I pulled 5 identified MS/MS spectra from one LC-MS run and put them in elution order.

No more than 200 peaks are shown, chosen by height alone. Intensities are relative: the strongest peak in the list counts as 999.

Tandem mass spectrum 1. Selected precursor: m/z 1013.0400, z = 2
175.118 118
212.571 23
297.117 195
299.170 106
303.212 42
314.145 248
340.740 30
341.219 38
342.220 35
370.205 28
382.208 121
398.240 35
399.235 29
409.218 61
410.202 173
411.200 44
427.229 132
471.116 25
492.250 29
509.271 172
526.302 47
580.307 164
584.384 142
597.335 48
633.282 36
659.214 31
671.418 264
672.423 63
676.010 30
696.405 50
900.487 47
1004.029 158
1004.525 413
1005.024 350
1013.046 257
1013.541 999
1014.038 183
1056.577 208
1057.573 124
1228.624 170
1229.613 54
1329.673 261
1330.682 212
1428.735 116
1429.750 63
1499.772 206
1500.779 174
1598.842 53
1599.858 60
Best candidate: QGQIVAVTGDGVNDSPALKR 99%
Peak annotations: y1 175.118, y2 303.212, y5 584.384, y6 671.418, y8 900.487, y10 1056.577, y12 1228.624, y13 1329.673, y14 1428.735, y15 1499.772, y16 1598.842, b3 314.145, b4 427.229, b5 526.302, b6 597.335, b7 696.405, b3-NH3 297.117, b4-H2O 409.218, b4-NH3 410.202, b5-NH3 509.271, b6-NH3 580.307, a4 399.235, precursor-H2O 2+ 1004.029, precursor-NH3 2+ 1004.525, internal-GQI 299.170, internal-QIV 341.219, internal-GQIV 398.240, y6 isotope 672.423, precursor-NH3 2+ isotope 1005.024, y10 isotope 1057.573, y13 isotope 1330.682, y14 isotope 1429.750, y15 isotope 1500.779, y16 isotope 1599.858

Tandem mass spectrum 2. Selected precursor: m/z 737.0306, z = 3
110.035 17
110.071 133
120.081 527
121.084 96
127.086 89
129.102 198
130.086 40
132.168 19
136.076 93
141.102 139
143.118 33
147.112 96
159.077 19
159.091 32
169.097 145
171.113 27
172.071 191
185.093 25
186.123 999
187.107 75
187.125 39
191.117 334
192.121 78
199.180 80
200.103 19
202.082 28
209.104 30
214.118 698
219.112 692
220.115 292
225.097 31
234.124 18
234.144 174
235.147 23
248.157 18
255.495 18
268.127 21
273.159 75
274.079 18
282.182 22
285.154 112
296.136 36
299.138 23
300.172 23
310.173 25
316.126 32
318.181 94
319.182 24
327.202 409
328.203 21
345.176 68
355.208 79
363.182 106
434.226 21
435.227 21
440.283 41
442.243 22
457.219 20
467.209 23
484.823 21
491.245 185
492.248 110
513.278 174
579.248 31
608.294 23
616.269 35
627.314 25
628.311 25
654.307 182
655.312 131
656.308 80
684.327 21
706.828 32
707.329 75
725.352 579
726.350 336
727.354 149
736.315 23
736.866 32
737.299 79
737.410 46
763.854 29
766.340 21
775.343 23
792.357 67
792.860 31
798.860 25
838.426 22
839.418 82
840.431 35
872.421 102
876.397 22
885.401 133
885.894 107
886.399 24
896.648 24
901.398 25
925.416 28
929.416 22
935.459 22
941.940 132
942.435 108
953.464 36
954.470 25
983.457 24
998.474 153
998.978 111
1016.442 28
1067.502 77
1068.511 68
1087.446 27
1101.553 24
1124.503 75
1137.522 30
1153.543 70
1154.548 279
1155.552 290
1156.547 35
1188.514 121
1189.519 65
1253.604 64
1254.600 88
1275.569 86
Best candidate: NVIIWGNHSSTQFPDASHAK 99%
Peak annotations: y1 147.112, y3 355.208, y4 442.243, y5 513.278, y6 628.311, y7 725.352, y7 2+ 363.182, y8 872.421, y13 2+ 706.828, y14 2+ 763.854, y15 2+ 792.357, y16 2+ 885.401, y17 2+ 941.940, y18 2+ 998.474, b2 214.118, b3 327.202, b4 440.283, y1-H2O 129.102, y1-NH3 130.086, y9-NH3 983.457, y16-H2O 2+ 876.397, b3-NH3 310.173, a2 186.123, internal-AS 159.077, internal-GN 172.071, internal-HA 209.104, internal-HS 225.097, internal-ASH 296.136, internal-IW 300.172, internal-PDASHA 579.248, imm H 110.071, imm F 120.081, imm W 159.091, imm F isotope 121.084, a2 isotope 187.125, b3 isotope 328.203, y7 isotope 726.350, y7 2nd isotope 727.354, y15 2+ isotope 792.860, y17 2+ isotope 942.435, y18 2+ isotope 998.978
Further peaks fit a co-eluting peptide: FAVSNNIAYGAESK, 2+, precursor 735.86. Ions: b2 219.112, y2 234.144, b3 318.181, y4 434.226, y5 491.245, y6 654.307, y8 838.426, y11 1153.543

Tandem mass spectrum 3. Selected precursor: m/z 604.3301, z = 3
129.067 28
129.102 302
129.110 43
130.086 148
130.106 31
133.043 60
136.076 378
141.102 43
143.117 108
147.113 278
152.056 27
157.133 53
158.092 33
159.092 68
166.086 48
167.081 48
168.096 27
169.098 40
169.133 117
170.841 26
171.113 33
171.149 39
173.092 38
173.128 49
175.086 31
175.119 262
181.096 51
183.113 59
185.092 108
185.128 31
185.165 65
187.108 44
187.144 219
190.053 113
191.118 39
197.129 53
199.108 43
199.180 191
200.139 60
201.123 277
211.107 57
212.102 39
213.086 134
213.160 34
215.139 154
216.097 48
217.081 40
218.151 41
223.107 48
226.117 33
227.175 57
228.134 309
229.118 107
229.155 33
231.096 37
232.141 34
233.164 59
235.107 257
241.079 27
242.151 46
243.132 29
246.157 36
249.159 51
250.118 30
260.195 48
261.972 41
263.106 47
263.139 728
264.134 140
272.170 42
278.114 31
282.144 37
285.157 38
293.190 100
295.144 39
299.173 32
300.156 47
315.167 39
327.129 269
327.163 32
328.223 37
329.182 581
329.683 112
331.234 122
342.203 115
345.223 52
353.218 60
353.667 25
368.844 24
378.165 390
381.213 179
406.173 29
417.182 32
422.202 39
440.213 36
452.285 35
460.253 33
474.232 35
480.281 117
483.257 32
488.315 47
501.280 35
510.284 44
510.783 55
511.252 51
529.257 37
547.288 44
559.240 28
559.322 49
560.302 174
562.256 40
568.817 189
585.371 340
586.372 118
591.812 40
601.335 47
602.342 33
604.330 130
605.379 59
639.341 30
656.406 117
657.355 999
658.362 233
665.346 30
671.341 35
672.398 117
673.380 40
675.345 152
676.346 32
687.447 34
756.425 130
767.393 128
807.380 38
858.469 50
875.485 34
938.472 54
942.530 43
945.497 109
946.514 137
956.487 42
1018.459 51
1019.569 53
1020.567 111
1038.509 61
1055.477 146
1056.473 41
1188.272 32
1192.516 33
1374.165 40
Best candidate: VGINYQPPSVVPGGDLAK 99%
Peak annotations: y1 147.113, y2 218.151, y3 331.234, y6 560.302, y7 657.355, y7 2+ 329.182, y8 756.425, y10 942.530, y12 2+ 568.817, b5 547.288, b6 675.345, b9 956.487, y1-NH3 130.086, y2-H2O 200.139, y2-NH3 201.123, y7-H2O 639.341, b9-H2O 938.472, a2 129.102, precursor 3+ 604.330, internal-PGG 212.102, internal-PPS-H2O 264.134, internal-PPS 282.144, internal-GIN 285.157, internal-DLA 300.156, internal-PGGD 327.129, internal-VVPG 353.218, internal-PPSV 381.213, internal-NYQ 406.173, internal-PGGDL 440.213, internal-PPSVV 480.281, internal-PGGDLA 511.252, imm Y 136.076, a2 isotope 130.106, y7 2+ isotope 329.683, y7 isotope 658.362, b6 isotope 676.346

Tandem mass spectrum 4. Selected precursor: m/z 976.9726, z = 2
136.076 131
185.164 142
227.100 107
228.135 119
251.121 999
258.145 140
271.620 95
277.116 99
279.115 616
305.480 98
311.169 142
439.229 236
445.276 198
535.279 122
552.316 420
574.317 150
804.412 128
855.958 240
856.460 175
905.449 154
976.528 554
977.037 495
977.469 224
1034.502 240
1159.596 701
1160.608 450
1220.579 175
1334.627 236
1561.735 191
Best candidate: MFIGGLNWETTEEGLQK 99%
Peak annotations: y4 445.276, y5 574.317, y7 804.412, y8 905.449, y9 1034.502, y10 1220.579, y11 1334.627, y14 1561.735, b2 279.115, y2-NH3 258.145, a2 251.121, internal-LN 228.135

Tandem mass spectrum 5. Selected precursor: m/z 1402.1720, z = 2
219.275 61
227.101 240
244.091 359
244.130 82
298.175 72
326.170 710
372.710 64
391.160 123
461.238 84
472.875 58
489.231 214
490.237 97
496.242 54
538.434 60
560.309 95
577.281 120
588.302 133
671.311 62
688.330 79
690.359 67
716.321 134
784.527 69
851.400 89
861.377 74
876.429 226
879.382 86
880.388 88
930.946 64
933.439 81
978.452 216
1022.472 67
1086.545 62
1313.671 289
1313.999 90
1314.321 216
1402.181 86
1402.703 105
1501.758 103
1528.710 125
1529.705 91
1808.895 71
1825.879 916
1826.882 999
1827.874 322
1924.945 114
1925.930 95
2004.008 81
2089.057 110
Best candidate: DQFPEVYVPTVFENYVADIEVDSK 90%
Peak annotations: y5 577.281, y6 690.359, y8 876.429, y13 1528.710, y16 1825.879, y17 1924.945, b2 244.091, b3 391.160, b6 716.321, b7 879.382, b8 978.452, b7-H2O 861.377, a6 688.330, internal-PE 227.101, internal-VPT 298.175, internal-PEV 326.170, internal-YVPT 461.238, internal-PEVY 489.231, internal-PEVYV 588.302, internal-PEVY isotope 490.237, b7 isotope 880.388, y13 isotope 1529.705, y16 isotope 1826.882, y16 2nd isotope 1827.874

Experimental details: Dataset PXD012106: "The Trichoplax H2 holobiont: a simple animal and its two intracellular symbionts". Source organism: Trichoplax sp. H2. Metaproteomics of whole Trichoplax H2 animals hosting two intracellular bacterial symbionts. Pooled samples of 10 or 30 individuals were analysed to characterise symbiont physiology. No experimental contrast between conditions is designed. Recorded for this sample: material: whole animals. Digestion enzyme: trypsin. Peptides were fragmented with HCD and the spectra were recorded on Q Exactive.